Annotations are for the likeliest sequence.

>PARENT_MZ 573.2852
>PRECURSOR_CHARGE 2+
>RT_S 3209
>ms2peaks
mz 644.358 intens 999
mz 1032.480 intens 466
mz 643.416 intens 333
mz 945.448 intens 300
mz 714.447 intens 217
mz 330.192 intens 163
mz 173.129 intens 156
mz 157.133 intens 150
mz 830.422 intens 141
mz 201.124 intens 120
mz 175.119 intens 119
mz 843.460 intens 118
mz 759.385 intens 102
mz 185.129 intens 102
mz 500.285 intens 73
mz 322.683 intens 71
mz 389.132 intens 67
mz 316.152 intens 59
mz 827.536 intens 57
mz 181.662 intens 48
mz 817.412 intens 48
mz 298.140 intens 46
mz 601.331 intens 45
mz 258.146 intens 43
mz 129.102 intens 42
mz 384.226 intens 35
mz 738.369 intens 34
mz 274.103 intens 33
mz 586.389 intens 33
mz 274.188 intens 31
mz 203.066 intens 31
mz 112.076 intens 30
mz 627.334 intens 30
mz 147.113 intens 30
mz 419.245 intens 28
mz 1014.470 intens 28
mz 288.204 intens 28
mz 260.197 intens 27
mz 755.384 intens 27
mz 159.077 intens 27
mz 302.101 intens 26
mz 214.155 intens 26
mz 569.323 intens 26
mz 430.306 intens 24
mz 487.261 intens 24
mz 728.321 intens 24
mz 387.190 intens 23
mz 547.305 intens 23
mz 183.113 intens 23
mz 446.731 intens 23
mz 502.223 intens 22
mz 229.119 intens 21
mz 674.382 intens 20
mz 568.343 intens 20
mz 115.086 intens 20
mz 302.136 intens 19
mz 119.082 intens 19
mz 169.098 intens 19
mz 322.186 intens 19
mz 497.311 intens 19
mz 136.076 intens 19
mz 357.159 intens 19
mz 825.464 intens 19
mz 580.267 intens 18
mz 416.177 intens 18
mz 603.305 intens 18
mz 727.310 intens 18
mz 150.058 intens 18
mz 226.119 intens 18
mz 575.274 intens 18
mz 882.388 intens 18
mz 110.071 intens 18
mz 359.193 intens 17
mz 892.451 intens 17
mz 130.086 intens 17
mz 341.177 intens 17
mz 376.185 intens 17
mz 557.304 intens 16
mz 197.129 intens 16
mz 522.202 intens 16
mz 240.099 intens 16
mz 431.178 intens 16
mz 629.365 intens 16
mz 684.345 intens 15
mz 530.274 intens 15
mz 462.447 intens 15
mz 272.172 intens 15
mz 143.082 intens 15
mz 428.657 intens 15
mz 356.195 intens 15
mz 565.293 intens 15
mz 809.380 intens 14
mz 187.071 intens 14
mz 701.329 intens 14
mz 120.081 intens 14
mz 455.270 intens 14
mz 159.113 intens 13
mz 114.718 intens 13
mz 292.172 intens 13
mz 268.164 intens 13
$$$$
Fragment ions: 159.077 is internal-DA-CO; 173.129 is a2; 175.119 is y1; 183.113 is b2-H2O; 187.071 is internal-DA; 201.124 is b2; 203.066 is internal-SD; 226.119 is internal-PQ; 274.103 is internal-SDA; 288.204 is y2; 298.140 is b3-H2O; 302.101 is internal-DAD; 316.152 is b3; 322.683 is y5 2+; 357.159 is internal-PQM; 359.193 is a4; 387.190 is b4; 389.132 is internal-SDAD; 419.245 is y3; 530.274 is y4-NH3; 547.305 is y4; 627.334 is y5-NH3; 644.358 is y5; 759.385 is y6; 830.422 is y7; 945.448 is y8; 1014.470 is y9-H2O; 1032.480 is y9
Suggested sequence: ISDADPQMLR
Estimated confidence: 99%
Modified residues: none | Theoretical neutral mass: 1144.5547 Da | Matched intensity: 54% | Bond coverage: 9 of 9

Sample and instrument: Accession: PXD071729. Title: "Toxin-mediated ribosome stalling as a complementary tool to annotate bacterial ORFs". Source species: Mycobacterium tuberculosis H37Rv. The proteins had been digested by trypsin. MS/MS acquired on Orbitrap Eclipse.